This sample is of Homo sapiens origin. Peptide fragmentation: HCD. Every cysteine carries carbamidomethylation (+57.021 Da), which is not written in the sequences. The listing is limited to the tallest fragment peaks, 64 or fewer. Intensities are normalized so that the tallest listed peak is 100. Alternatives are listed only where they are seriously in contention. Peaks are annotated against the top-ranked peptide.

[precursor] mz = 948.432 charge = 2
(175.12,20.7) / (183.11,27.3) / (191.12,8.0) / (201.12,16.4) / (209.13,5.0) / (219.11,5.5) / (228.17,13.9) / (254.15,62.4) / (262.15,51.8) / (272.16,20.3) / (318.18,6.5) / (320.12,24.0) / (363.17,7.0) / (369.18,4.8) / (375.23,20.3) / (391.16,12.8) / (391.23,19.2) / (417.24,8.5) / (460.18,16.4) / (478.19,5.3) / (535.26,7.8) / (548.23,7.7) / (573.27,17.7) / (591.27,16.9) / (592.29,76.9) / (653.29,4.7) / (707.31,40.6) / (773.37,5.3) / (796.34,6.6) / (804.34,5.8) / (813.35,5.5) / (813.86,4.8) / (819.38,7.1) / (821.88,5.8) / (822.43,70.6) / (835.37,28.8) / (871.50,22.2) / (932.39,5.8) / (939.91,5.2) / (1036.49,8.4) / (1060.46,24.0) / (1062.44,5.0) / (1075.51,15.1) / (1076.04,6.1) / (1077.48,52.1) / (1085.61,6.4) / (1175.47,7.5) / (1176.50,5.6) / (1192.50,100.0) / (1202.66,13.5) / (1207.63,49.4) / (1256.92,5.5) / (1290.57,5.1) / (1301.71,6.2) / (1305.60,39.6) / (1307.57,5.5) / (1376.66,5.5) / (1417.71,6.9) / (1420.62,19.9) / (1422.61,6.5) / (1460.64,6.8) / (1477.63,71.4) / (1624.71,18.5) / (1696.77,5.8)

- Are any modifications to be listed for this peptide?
  No, none.

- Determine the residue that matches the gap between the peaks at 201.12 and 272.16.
  The residue matching the gap of 71.04 is alanine (A), residue mass 71.04.

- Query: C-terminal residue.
  Arginine [R].

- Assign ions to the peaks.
  1192.50 -> y10; 592.29 -> y5; 1477.63 -> y13; 254.15 -> b3-H2O; 1077.48 -> y9; 262.15 -> y2; 707.31 -> y6; 1305.60 -> y11; 835.37 -> y7; 183.11 -> b2-H2O; 320.12 -> int(FGD); 1060.46 -> y9-NH3; 175.12 -> y1; 272.16 -> b3; 375.23 -> y3; 1420.62 -> y12; 1624.71 -> y14; 573.27 -> b6-H2O; 591.27 -> b6; 201.12 -> b2; 391.16 -> int(AFGD); 191.12 -> int(AF-CO); 535.26 -> y4; 1175.47 -> y10-NH3; 819.38 -> b8; 363.17 -> int(SAFG); 804.34 -> y14-NH3^2+; 932.39 -> y8-NH3; 219.11 -> int(AF); 939.91 -> parent-NH3^2+; 653.29 -> y11^2+

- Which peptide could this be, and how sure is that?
  LSAFGDLDQNQDGCISR (secure, 99%)

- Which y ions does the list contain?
  y1, y2, y3, y4, y5, y6, y7, y9, y10, y11, y12, y13 and y14.

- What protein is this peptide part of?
  RAS guanyl-releasing protein 2 (RASGRP2, Q7LDG7), residues 461 to 477.